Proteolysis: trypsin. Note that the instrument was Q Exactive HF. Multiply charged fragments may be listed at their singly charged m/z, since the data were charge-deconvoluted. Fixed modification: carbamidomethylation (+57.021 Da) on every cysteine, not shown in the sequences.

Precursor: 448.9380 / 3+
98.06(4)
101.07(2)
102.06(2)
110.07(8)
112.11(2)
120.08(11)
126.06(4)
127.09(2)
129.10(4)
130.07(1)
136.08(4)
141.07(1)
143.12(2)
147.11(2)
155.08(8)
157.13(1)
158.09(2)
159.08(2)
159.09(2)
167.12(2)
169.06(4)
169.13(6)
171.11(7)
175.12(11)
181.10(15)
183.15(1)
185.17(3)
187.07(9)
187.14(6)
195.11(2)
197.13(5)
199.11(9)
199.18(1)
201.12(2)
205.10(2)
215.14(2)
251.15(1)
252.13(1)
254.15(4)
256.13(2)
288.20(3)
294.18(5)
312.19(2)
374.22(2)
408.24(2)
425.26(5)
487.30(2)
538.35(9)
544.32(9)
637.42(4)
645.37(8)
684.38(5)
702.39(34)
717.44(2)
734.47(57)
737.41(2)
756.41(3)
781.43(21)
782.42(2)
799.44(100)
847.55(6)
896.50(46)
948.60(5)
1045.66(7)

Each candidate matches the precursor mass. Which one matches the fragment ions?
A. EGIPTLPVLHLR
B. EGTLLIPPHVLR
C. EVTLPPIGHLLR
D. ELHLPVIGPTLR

A
Matched b and y ions by option: 10 for A, 3 for B, 3 for C and 2 for D.

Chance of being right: 0.99
Fragment assignments: a1 102.06; imm. H 110.07; y1-NH3 158.09; a2 159.08; b2-H2O 169.06; y1 175.12; b2 187.07; y2 288.20; internal IPT-H2O 294.18; internal IPT 312.19; y3-NH3 408.24; y3 425.26; y4 538.35; y5 637.42; y6-NH3 717.44; y6 734.47; y7 847.55; y8 948.60; y9 1045.66